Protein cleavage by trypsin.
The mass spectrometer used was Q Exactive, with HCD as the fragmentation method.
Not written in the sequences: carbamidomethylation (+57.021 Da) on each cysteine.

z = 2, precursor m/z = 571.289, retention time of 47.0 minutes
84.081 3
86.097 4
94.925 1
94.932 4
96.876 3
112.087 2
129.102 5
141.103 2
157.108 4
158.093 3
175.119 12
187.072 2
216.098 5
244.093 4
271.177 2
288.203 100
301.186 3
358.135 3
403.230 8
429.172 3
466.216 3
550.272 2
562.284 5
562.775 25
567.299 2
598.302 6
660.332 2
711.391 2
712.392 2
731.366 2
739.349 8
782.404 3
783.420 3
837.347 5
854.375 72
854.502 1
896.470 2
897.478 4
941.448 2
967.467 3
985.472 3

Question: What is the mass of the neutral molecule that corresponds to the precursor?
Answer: M = (m/z − 1.00728) × 2 = 1140.563 Da.

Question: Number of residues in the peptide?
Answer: Residues: 10.

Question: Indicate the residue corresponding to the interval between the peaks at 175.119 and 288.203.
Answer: Gap: 113.084 | Match: leucine or isoleucine (L/I) | Residue mass: 113.084

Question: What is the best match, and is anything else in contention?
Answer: RGPQQGDDLR
Confidence: 99%
Lower-ranked matches: none

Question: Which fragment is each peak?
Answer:
175.119,y1 +R
288.203,y2 +L
403.230,y3 +D
985.472,y9
567.299,b5
739.349,b7 +GD
854.375,b8 +D
967.467,b9 +L
157.108,y1-H2O
158.093,y1-NH3
271.177,y2-NH3
550.272,b5-NH3
837.347,b8-NH3
562.284,precursor-H2O(2+)
562.775,precursor-NH3(2+)
429.172,internal-QQGD
86.097,Imm-L/I
112.087,Imm-R-NH3

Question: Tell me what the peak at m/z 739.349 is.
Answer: The ion b7 accounts for m/z 739.349: the first 7 residues (RGPQQGD), charge 1+.

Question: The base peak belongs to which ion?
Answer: The peak at m/z 288.203 comes from y2, that is, the last 2 residues (LR), charge 1+.

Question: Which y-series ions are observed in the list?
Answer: y1, y2, y3 and y9.